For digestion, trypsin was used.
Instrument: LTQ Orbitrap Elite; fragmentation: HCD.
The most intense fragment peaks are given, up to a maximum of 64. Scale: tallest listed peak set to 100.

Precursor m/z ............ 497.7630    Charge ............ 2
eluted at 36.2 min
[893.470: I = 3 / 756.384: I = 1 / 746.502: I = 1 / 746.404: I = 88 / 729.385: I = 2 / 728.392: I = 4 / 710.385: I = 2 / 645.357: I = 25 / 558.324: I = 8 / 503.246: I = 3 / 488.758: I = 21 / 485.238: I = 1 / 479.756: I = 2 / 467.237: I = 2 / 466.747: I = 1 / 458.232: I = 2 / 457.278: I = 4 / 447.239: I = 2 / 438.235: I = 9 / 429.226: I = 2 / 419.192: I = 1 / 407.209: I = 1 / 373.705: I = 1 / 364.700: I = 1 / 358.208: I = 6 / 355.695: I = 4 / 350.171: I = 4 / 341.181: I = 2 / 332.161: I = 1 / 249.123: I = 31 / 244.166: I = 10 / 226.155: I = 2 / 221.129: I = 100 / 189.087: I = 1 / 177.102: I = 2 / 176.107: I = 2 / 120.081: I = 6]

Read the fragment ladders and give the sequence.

Precursor m/z = 497.7630, charge = 2+, neutral mass = 993.511 Da.

From the C-terminus, the y series, with water plus one proton (19.018) as its origin:
y2 244.166: +225.148 = a gap consistent with K + P
y3 358.208: +114.042 = N
y4 457.278: +99.070 = V
y5 558.324: +101.046 = T
y6 645.357: +87.033 = S
y7 746.404: +101.047 = T
y8 893.470: +147.066 = F
MH+ - last y ion: 101.05 = T

With a proton (1.007) as the starting point, the b ladder from the N-terminus reads:
b2 249.123: +248.116 = a gap consistent with F + T
b3 350.171: +101.048 = T

What the steps support is TFTSTVN[gap 225.148]; they leave the rest open.

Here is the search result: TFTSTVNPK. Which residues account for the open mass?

PK accounts for the 225.148 gap (calc. 225.148).
Calculated mass 993.513 Da; observed 993.511 Da.

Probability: 0.99
Fragment annotation: y2 (244.17) | y3 (358.21) | y4 (457.28) | y5 (558.32) | y6 (645.36) | y7 (746.40) | y7(2+) (373.71) | y8 (893.47) | y8(2+) (447.24) | b2 (249.12) | b3 (350.17) | y2-H2O (226.16) | y3-NH3 (341.18) | y7-H2O (728.39) | y7-H2O(2+) (364.70) | y8-H2O(2+) (438.24) | b3-H2O (332.16) | b4-H2O (419.19) | a2 (221.13) | parent-H2O(2+) (488.76) | internal-TS (189.09) | imm. F (120.08)